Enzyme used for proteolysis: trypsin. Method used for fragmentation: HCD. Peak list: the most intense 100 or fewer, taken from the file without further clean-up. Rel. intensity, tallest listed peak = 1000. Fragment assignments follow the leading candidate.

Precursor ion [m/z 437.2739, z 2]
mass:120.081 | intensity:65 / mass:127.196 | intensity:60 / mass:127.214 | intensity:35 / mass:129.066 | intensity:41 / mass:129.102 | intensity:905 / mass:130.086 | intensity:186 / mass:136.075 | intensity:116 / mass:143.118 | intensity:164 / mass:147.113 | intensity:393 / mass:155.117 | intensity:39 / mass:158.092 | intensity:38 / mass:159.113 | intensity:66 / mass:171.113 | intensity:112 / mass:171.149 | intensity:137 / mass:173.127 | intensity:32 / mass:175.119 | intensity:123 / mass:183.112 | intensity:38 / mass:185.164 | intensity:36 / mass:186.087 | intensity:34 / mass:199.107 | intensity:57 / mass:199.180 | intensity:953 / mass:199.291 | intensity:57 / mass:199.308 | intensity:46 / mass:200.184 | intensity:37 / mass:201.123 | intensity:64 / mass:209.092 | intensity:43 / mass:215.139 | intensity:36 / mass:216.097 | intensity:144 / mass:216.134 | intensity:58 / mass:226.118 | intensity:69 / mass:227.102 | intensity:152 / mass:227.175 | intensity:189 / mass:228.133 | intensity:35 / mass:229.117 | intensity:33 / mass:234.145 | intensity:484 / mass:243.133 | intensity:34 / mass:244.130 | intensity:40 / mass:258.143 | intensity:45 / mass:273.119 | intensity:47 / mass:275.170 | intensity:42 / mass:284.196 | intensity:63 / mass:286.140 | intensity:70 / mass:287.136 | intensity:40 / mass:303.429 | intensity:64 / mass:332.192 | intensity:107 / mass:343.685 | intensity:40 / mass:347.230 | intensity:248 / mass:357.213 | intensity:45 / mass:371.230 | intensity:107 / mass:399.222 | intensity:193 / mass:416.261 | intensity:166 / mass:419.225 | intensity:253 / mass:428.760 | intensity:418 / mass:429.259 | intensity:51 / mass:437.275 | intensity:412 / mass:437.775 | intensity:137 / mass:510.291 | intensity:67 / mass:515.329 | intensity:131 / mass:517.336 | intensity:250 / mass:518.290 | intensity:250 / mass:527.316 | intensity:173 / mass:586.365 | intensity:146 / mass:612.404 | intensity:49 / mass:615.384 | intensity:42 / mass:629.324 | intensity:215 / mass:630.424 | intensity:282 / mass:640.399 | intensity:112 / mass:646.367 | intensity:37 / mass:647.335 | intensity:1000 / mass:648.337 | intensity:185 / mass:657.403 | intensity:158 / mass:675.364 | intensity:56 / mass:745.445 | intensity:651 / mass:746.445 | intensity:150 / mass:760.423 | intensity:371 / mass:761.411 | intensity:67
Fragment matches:
147.113	y1
234.145	y2
347.230	y3
517.336	y5
630.424	y6
745.445	y7
244.130	b2
357.213	b3
527.316	b5
640.399	b6
129.102	y1-H2O
130.086	y1-NH3
612.404	y6-H2O
226.118	b2-H2O
227.102	b2-NH3
199.107	b4-NH3²⁺
510.291	b5-NH3
216.134	a2
428.760	parent-NH3²⁺
437.275	parent²⁺
284.196	internal IGI
286.140	internal DIG
371.230	internal GIIS
399.222	internal DIGI
429.259	parent-NH3²⁺ M+1
437.775	parent²⁺ M+1
746.445	y7 M+1
Plausible peptides:
* KDIGIISK, 99%
Modified residues: none | Molecular formula: C39H72N10O12 | Calculated monoisotopic mass: 872.5331 Da | Cleavages seen: 6 of 7 | Precursor neutral mass: 872.533 Da